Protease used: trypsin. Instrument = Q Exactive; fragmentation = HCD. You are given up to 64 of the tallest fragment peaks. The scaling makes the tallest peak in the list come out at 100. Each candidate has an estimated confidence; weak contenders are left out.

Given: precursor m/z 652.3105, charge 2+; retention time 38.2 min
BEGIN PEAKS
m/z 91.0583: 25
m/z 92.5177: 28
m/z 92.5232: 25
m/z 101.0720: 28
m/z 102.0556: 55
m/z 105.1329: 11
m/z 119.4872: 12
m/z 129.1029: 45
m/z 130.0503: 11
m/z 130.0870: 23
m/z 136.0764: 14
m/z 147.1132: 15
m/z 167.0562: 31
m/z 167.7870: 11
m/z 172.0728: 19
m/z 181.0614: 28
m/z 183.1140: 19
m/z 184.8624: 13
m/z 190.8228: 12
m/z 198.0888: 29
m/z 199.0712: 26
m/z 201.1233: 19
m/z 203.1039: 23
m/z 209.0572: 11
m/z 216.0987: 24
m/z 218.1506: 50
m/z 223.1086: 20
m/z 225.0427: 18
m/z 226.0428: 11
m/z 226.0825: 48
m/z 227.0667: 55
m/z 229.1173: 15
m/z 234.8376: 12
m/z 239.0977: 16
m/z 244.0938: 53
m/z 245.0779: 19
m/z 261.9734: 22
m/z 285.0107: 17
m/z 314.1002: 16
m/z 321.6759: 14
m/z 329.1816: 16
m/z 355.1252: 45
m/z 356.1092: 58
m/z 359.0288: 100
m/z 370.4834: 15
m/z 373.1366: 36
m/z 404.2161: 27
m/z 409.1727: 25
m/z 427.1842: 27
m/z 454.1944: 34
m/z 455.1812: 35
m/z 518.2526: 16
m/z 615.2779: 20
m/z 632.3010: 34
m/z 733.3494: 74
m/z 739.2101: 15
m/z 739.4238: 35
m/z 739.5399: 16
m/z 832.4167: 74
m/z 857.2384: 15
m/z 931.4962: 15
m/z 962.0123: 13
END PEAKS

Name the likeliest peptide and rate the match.
QDEVVTNNGEAK
Confidence: 0.99

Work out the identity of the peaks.
147.1132 is y1 +K, 218.1506 is y2 +A, 404.2161 is y4 +GE, 632.3010 is y6 +NN, 733.3494 is y7 +T, 832.4167 is y8 +V, 244.0938 is b2 +QD, 373.1366 is b3 +E, 129.1029 is y1-18, 130.0870 is y1-17, 201.1233 is y2-17, 329.1816 is y3-18, 615.2779 is y6-17, 226.0825 is b2-18, 227.0667 is b2-17, 355.1252 is b3-18, 356.1092 is b3-17, 454.1944 is b4-18, 455.1812 is b4-17, 101.0720 is a1, 216.0987 is a2, 172.0728 is internal NG, 229.1173 is internal EV, 245.0779 is internal DE, 102.0556 is immonium E

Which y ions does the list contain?
y1, y2, y4, y6, y7 and y8.